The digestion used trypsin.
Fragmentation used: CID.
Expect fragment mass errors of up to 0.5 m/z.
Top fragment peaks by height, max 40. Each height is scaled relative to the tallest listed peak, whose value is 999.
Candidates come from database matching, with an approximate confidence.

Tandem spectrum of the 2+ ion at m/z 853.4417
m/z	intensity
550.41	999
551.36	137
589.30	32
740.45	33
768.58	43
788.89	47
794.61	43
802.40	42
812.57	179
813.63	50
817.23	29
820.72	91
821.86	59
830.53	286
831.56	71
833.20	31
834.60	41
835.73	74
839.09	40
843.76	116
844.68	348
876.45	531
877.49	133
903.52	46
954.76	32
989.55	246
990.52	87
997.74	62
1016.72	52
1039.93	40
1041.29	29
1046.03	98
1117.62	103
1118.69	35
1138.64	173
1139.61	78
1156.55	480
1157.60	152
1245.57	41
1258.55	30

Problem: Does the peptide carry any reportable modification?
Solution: No modifications to list.

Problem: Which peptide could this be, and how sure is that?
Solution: EFALQKLPNDPMFR (very strong, 99%)

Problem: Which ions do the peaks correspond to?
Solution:
mz,ion
550.41,y4
876.45,y7
1156.55,b10
844.68,parent-H2O 2+
830.53,b7
989.55,y8
812.57,b7-H2O
1138.64,b10-H2O
1157.60,b10 iso1
551.36,y4 iso1
877.49,y7 iso1
1117.62,y9
990.52,y8 iso1
831.56,b7 iso1
788.89,y13 2+
1118.69,y9 iso1
589.30,b5

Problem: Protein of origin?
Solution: Citrate synthase (A0A8W8MWR9), residues 364 to 377; it is shared, with other genes numbering 4.